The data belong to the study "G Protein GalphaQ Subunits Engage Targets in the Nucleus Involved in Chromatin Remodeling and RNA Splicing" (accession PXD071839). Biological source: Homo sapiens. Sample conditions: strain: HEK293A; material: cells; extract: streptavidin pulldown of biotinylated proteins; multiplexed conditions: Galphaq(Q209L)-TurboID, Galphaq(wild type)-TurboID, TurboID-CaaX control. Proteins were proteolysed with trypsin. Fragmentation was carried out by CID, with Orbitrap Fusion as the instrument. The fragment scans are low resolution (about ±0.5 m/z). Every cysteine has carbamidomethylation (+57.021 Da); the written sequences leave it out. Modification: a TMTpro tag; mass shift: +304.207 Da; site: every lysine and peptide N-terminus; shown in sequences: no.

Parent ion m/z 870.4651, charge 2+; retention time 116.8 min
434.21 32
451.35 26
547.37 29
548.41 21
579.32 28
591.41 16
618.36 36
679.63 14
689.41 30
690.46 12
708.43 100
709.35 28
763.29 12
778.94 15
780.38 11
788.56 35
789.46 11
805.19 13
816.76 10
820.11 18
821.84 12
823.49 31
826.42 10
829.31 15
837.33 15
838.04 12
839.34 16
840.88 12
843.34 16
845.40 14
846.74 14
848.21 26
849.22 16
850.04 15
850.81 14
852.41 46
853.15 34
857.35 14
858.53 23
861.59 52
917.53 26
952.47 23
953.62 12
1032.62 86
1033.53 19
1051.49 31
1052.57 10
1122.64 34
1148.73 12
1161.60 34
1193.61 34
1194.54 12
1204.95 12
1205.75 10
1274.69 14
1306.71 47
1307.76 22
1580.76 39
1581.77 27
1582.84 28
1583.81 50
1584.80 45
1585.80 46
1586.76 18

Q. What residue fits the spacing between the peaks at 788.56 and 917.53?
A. The gap amounts to 128.97; the matching residue is glutamate (E) at residue mass 129.04.

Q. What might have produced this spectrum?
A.
  ELAAVEDELYQR 99%

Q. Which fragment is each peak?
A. y5 at 708.43 | b7 at 1032.62 | precursor-18^2 at 861.59 | y11 at 1306.71 | b3 at 618.36 | b5 at 788.56 | y10 at 1193.61 | y9 at 1122.64 | b8 at 1161.60 | b1 at 434.21 | y6 at 823.49 | y8 at 1051.49 | b4 at 689.41 | b2 at 547.37 | y4 at 579.32 | y5+i at 709.35 | b6 at 917.53 | y7 at 952.47 | y11+i at 1307.76 | b9 at 1274.69 | y10+i at 1194.54 | b4+i at 690.46 | y7+i at 953.62 | b5+i at 789.46 | y8+i at 1052.57